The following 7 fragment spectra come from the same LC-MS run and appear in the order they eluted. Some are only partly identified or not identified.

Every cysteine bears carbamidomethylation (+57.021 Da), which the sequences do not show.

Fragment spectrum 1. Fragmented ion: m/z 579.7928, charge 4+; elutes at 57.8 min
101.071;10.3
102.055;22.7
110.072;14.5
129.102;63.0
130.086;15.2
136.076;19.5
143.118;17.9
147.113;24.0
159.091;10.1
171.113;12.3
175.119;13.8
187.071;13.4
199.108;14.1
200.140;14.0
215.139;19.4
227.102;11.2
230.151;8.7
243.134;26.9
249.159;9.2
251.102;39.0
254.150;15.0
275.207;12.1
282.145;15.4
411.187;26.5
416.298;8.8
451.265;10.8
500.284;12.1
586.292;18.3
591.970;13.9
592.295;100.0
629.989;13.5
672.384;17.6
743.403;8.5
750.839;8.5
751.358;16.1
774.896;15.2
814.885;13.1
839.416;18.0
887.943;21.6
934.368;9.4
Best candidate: EGLELPEDEEEKKKQ[+0.9840]EEKK (high)
Intensity explained: 48%; Cleavages seen: 7 of 18
Interpreted peaks: 102.055 is a_1, 129.102 is y_1-H2O, 130.086 is y_1-NH3, 147.113 is y_1, 187.071 is b_2, 275.207 is y_2, 282.145 is b_3-H2O, 411.187 is b_4-H2O, 592.295 is y_14+++, 629.989 is y_15+++, 774.896 is y_12++, 839.416 is y_13++, 887.943 is y_14++

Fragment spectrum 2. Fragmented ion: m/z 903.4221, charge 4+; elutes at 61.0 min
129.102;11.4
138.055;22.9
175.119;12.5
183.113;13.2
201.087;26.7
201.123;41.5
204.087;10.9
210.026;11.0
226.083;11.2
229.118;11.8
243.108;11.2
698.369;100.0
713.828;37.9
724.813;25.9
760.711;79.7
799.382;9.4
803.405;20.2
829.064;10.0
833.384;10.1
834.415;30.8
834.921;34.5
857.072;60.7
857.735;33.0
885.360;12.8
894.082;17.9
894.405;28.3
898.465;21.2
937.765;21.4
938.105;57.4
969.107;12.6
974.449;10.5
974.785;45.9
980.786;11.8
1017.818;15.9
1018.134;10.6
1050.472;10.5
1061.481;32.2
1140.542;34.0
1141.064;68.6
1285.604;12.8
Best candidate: EVAENQQNQSSDPEEEKGSQ[+0.9840]PPPAAESQSSLRR (moderate) or EVAENQQNQSSDPEEEKGSQPPPAAESQSSLRR at M+1 (very low)
From protein: Band 4.1-like protein 2 (EPB41L2, O43491)
Interpreted peaks, assuming the first: 175.119 is y_1, 201.123 is a_2, 229.118 is b_2, 698.369 is y_13++, 799.382 is y_22+++, 834.921 is y_16++, 938.105 is y_26+++, 980.786 is y_27+++, 1061.481 is y_29+++, 1141.064 is y_21++, 1285.604 is y_24++

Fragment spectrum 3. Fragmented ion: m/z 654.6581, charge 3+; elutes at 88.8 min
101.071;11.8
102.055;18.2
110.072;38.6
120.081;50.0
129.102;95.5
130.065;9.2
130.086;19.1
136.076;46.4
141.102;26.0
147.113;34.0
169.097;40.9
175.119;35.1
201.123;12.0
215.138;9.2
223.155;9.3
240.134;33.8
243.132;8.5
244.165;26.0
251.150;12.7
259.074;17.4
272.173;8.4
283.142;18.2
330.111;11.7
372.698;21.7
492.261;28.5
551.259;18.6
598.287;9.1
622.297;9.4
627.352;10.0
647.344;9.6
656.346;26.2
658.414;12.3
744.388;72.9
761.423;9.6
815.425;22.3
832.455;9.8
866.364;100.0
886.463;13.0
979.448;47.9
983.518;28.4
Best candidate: [-17.0265]-QRPADAEDLPAAPGQSIDK (very high)
Intensity explained: 65%; Cleavages seen: 8 of 18; From protein: eEF1A lysine and N-terminal methyltransferase (METTL13, Q8N6R0)
Interpreted peaks: 101.071 is imm. Q, 102.055 is imm. E, 129.102 is y_1-H2O, 130.086 is y_1-NH3, 141.102 is int(PA-CO), 147.113 is y_1, 169.097 is int(PA), 201.123 is int(SI), 240.134 is int(PAA), 283.142 is int(PGQ), 372.698 is y_7++, 492.261 is y_10++, 551.259 is b_5, 598.287 is int(PGQSID), 622.297 is b_6, 744.388 is y_7, 815.425 is y_8, 866.364 is b_8, 886.463 is y_9, 979.448 is b_9, 983.518 is y_10

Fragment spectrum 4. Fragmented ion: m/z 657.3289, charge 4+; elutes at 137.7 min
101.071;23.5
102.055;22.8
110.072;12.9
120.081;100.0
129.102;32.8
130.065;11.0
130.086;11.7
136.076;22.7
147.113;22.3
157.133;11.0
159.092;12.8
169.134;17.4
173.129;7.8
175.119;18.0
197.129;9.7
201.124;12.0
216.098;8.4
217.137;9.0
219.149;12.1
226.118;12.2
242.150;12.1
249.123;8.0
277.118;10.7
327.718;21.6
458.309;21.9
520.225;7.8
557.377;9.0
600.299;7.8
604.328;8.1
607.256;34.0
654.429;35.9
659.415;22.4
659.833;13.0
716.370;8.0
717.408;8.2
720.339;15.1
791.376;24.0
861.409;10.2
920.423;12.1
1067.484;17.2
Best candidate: DKIQDFLKDSQLQFEAISDEEK (high)
Intensity explained: 61%; Cleavages seen: 10 of 21; From protein: DNA primase large subunit (PRIM2, P49643)
Interpreted peaks: 101.071 is imm. Q, 102.055 is imm. E, 120.081 is imm. F, 129.102 is y_1-H2O, 130.086 is y_1-NH3, 147.113 is y_1, 173.129 is int(IS-CO), 201.124 is int(IS), 216.098 is int(SQ), 226.118 is b_2-H2O, 242.150 is int(IQ), 249.123 is int(FE-CO), 277.118 is int(FE), 520.225 is y_4, 600.299 is b_5, 607.256 is y_5, 659.833 is b_11++, 716.370 is b_12++, 720.339 is y_6, 791.376 is y_7, 920.423 is y_8, 1067.484 is y_9

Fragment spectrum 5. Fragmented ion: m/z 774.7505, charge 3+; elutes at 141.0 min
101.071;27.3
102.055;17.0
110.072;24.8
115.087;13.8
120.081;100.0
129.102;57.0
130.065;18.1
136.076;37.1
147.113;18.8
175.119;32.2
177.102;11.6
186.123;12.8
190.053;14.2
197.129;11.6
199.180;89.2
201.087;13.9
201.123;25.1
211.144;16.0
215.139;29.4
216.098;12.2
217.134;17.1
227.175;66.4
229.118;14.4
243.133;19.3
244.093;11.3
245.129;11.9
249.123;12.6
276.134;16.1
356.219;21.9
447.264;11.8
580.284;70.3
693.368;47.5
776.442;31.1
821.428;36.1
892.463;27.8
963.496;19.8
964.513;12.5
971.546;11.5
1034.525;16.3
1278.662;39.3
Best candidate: LLEFNQGKLPFAAAQIGNSFR at M+1 (low) or LLEFN[+0.9840]QGKLPFAAAQIGNSFR (very low) or LLEFNQ[+0.9840]GKLPFAAAQIGNSFR (very low)
From protein: Glycine--tRNA ligase (GARS1, P41250)
Interpreted peaks, assuming the first: 101.071 is imm. Q, 102.055 is imm. E, 120.081 is imm. F, 175.119 is y_1, 186.123 is int(GK), 199.180 is a_2, 211.144 is int(LP), 215.139 is int(LE-CO), 217.134 is int(PF-CO), 227.175 is b_2, 243.133 is int(LE), 245.129 is int(PF), 356.219 is b_3, 580.284 is y_5, 693.368 is y_6, 821.428 is y_7, 892.463 is y_8, 963.496 is y_9, 1278.662 is y_12

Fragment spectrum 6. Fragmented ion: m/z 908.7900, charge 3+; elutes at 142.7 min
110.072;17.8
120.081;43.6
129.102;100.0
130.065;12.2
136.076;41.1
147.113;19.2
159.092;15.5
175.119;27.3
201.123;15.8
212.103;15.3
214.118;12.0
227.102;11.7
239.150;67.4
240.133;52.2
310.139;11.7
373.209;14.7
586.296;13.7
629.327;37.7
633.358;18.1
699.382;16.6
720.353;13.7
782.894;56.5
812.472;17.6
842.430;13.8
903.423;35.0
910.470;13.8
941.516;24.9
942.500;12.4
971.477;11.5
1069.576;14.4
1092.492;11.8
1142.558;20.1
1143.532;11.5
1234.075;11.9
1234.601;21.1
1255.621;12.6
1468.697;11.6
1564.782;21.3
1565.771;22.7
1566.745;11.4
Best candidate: QKPNLGKYDDPPDWQEILTYFR at M+1 (high) or QKPN[+0.9840]LGKYDDPPDWQEILTYFR (very low)
Intensity explained: 50%; Cleavages seen: 8 of 21; From protein: ATP-binding cassette sub-family E member 1 (ABCE1, P61221)
Interpreted peaks, assuming the first: 120.081 is b_2-H2O++, 136.076 is imm. Y, 159.092 is imm. W, 175.119 is y_1, 212.103 is int(PN), 239.150 is b_2-H2O, 240.133 is b_2-NH3, 310.139 is int(DPP), 586.296 is y_4, 699.382 is y_5, 782.894 is y_12++, 812.472 is y_6, 941.516 is y_7, 1069.576 is y_8, 1142.558 is b_10-NH3, 1468.697 is b_13, 1564.782 is y_12

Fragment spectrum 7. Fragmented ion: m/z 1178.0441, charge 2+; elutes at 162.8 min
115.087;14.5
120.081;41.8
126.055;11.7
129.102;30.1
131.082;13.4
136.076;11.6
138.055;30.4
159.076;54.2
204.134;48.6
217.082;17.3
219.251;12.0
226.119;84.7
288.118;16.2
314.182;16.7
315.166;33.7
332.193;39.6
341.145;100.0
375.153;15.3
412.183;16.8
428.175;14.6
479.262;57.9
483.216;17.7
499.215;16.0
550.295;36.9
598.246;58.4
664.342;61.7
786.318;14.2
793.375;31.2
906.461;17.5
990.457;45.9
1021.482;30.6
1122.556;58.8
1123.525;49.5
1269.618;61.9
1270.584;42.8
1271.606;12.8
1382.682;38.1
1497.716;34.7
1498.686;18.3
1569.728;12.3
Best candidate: SAESPQDAADLFTDLENAFQGK at M+1 (high)
Intensity explained: 83%; Cleavages seen: 16 of 21; From protein: Gamma-tubulin complex component 3 (TUBGCP3, Q96CW5)
Interpreted peaks: 120.081 is imm. F, 129.102 is y_1-H2O, 131.082 is a_2, 159.076 is b_2, 204.134 is y_2, 217.082 is int(ES), 226.119 is int(PQ), 288.118 is b_3, 314.182 is y_3-H2O, 315.166 is y_3-NH3, 332.193 is y_3, 341.145 is int(PQD), 375.153 is b_4, 412.183 is int(PQDA), 428.175 is int(SPQD), 479.262 is y_4, 483.216 is int(PQDAA), 550.295 is y_5, 598.246 is int(PQDAAD), 664.342 is y_6, 786.318 is b_8, 793.375 is y_7, 906.461 is y_8, 990.457 is y_18++, 1021.482 is y_9, 1122.556 is y_10, 1269.618 is y_11, 1382.682 is y_12, 1497.716 is y_13

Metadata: Taxon: Homo sapiens. The digestion used trypsin. How were the ions fragmented? By HCD.